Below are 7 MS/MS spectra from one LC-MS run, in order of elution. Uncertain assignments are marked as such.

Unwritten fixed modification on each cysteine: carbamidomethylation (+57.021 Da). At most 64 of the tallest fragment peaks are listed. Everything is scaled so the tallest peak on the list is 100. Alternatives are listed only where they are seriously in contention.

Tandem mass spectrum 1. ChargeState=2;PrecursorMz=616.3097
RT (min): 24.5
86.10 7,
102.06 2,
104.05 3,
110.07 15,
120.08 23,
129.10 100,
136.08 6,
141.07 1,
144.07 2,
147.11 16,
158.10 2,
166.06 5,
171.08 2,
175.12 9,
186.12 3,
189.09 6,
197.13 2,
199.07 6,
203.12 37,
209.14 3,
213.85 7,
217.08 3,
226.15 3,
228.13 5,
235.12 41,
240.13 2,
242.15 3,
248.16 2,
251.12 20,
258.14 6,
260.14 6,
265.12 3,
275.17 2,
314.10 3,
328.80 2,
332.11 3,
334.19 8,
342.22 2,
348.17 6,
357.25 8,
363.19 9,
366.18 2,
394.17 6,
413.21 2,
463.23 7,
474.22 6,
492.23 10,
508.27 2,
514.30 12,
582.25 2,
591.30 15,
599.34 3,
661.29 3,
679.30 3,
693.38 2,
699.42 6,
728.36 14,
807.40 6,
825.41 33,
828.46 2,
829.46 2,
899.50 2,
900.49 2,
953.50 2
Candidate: not identified

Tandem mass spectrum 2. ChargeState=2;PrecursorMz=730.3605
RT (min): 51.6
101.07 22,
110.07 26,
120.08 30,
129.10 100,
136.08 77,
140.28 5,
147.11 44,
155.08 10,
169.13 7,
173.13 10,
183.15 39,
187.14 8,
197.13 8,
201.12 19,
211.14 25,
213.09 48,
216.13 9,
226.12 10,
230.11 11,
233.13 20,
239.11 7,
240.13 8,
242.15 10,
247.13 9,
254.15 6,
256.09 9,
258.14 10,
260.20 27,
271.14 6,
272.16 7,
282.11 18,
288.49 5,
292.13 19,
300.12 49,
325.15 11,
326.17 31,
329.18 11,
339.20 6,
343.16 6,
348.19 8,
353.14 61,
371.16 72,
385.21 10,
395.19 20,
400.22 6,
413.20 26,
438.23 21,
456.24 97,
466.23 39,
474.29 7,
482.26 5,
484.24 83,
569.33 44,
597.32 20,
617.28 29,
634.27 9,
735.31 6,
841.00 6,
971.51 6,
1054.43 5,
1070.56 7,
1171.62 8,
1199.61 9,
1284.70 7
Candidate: none found

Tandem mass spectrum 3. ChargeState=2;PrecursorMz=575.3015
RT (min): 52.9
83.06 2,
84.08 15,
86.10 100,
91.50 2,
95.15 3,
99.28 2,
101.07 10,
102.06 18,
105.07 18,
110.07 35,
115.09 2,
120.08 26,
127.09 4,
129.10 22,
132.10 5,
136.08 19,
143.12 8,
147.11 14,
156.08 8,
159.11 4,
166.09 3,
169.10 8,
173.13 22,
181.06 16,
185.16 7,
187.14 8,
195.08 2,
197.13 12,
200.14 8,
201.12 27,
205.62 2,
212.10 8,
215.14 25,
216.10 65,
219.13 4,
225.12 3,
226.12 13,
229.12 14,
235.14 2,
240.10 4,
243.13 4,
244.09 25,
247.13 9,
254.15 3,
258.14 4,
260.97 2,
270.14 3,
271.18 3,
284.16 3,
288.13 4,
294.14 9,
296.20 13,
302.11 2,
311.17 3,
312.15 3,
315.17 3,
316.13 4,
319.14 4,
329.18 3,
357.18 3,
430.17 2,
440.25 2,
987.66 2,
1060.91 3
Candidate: not identified

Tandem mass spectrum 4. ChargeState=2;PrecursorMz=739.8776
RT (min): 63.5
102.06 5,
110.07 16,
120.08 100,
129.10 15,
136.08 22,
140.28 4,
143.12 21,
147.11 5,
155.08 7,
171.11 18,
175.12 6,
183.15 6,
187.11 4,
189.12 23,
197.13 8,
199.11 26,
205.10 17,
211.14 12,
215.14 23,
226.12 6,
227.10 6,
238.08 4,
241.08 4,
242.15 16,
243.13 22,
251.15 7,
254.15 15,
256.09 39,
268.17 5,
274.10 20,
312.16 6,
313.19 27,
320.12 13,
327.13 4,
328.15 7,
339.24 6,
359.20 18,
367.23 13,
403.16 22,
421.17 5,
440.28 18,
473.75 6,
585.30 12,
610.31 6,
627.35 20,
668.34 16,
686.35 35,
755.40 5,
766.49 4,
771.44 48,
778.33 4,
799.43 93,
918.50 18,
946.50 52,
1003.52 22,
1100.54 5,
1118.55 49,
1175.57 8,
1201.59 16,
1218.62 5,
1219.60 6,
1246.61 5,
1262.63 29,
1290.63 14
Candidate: no reliable match

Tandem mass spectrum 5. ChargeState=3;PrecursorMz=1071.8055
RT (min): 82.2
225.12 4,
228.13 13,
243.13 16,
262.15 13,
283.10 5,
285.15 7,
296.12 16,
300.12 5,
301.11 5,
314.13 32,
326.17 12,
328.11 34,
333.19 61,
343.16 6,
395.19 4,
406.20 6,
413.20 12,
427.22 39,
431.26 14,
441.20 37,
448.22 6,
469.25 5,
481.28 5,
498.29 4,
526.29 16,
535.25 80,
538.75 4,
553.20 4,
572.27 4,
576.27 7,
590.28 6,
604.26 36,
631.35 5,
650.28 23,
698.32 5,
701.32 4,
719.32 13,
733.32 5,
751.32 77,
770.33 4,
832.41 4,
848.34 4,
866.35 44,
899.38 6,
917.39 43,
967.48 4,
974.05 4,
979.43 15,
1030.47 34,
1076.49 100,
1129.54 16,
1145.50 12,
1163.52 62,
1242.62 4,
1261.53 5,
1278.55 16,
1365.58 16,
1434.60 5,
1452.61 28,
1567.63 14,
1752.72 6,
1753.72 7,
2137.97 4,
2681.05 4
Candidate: no confident match

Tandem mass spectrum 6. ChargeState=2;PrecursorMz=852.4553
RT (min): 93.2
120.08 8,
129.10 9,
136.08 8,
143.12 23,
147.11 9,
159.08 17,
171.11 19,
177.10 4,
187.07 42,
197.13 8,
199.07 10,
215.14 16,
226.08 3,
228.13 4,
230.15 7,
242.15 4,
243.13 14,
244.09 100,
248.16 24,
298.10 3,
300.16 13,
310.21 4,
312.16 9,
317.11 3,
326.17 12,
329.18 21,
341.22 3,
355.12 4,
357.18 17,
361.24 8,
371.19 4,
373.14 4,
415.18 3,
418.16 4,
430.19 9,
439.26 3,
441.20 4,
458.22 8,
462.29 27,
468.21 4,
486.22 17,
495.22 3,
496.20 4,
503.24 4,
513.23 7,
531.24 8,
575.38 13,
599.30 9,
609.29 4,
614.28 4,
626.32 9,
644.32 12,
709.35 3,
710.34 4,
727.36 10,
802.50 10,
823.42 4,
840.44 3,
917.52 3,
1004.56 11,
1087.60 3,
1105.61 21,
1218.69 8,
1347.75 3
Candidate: LQEDLSREIM[+15.9949]NVLK, 45%
Peaks accounted for:
120.08 8 (?),
129.10 9 (y1-H2O),
136.08 8 (?),
143.12 23 (?),
147.11 9 (y1),
159.08 17 (?),
171.11 19 (?),
177.10 4 (?),
187.07 42 (?),
197.13 8 (?),
199.07 10 (?),
215.14 16 (?),
226.08 3 (?),
228.13 4 (?),
230.15 7 (?),
242.15 4 (b2),
243.13 14 (?),
244.09 100 (?),
248.16 24 (?),
298.10 3 (?),
300.16 13 (?),
310.21 4 (?),
312.16 9 (?),
317.11 3 (?),
326.17 12 (?),
329.18 21 (?),
341.22 3 (?),
355.12 4 (?),
357.18 17 (?),
361.24 8 (?),
371.19 4 (b3),
373.14 4 (?),
415.18 3 (?),
418.16 4 (?),
430.19 9 (?),
439.26 3 (?),
441.20 4 (?),
458.22 8 (a4),
462.29 27 (?),
468.21 4 (b4-H2O),
486.22 17 (b4),
495.22 3 (?),
496.20 4 (?),
503.24 4 (?),
513.23 7 (?),
531.24 8 (?),
575.38 13 (?),
599.30 9 (b5),
609.29 4 (?),
614.28 4 (?),
626.32 9 (?),
644.32 12 (?),
709.35 3 (?),
710.34 4 (?),
727.36 10 (?),
802.50 10 (?),
823.42 4 (?),
840.44 3 (?),
917.52 3 (?),
1004.56 11 (?),
1087.60 3 (y9-H2O),
1105.61 21 (y9),
1218.69 8 (y10),
1347.75 3 (?)

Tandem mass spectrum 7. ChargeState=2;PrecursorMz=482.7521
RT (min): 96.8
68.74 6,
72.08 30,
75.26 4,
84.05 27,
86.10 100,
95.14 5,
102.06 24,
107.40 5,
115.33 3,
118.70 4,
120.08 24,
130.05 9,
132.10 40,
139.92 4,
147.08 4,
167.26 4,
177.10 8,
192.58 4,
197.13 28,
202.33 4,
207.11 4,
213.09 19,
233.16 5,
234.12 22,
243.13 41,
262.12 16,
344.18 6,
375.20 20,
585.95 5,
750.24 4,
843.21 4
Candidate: none found

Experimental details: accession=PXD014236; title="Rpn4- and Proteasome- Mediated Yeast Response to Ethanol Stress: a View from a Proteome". Sample origin: Saccharomyces cerevisiae. Recorded for this sample: medium: YPD. The enzyme used for digestion was trypsin. MS used: Q Exactive HF.